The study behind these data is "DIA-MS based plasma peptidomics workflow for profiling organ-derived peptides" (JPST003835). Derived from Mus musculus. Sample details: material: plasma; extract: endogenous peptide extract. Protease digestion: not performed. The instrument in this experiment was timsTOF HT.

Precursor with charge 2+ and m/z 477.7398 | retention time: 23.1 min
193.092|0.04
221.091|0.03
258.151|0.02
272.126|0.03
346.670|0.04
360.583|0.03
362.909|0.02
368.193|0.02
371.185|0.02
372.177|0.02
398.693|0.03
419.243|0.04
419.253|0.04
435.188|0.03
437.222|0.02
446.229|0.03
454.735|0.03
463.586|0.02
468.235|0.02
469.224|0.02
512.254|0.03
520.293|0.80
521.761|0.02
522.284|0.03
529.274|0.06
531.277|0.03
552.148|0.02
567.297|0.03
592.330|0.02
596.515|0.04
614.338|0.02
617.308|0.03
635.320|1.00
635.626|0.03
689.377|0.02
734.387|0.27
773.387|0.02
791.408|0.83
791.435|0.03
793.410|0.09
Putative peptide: YGVDTRML - 99%
Modifications: none
Formula: C41H67N11O13S
Share of listed intensity explained: 78%
Bond coverage: 6 of 7
Protein: Carbamoyl-phosphate synthase [ammonia], mitochondrial (Cps1, Q8C196)
Residues the ladder does not order: M7-L8
Fragment ions:
419.243  y3
520.293  y4
635.320  y5
734.387  y6
791.408  y7
221.091  b2
435.188  b4
346.670  b6^2+
617.308  y5-H2O
469.224  precursor-NH3^2+
272.126  int(GVD)